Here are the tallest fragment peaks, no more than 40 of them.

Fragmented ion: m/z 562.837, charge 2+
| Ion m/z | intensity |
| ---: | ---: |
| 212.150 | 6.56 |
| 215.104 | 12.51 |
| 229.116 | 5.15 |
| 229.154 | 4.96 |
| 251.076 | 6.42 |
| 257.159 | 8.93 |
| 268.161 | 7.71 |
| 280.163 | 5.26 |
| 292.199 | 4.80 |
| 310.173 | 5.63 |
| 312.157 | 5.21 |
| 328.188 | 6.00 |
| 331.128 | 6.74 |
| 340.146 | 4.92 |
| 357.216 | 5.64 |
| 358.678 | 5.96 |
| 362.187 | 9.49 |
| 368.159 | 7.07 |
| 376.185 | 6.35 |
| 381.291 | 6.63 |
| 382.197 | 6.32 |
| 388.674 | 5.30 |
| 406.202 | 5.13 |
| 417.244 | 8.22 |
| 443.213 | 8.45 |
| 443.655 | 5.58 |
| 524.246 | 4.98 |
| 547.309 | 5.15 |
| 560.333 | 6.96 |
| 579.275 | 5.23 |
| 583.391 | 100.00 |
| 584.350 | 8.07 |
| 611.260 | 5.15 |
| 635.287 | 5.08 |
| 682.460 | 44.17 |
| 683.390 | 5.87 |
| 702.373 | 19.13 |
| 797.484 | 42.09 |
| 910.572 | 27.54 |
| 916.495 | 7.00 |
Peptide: DVIDVPLVVR
Confidence in the match: fairly confident, 90%
Formula: C51H89N13O15
Monoisotopic mass: 1123.6601 Da
Bond coverage: 4 of 9
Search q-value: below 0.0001
Observed mass: 1123.659 Da
Peaks accounted for:
- b2, 215.104
- ID internal, 229.116
- y2-NH3, 257.159
- y5^2, 292.199
- b3-H2O, 310.173
- DVP internal, 312.157
- b3, 328.188
- b4, 443.213
- y5, 583.391
- y6, 682.460
- y7, 797.484
- y8, 910.572

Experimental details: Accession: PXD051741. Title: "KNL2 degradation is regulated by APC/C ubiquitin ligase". Sample from Arabidopsis thaliana. Conditions of this sample: extract: IgG bead affinity purification, in-gel tryptic digest. enzyme=trypsin. For these measurements the instrument was maXis.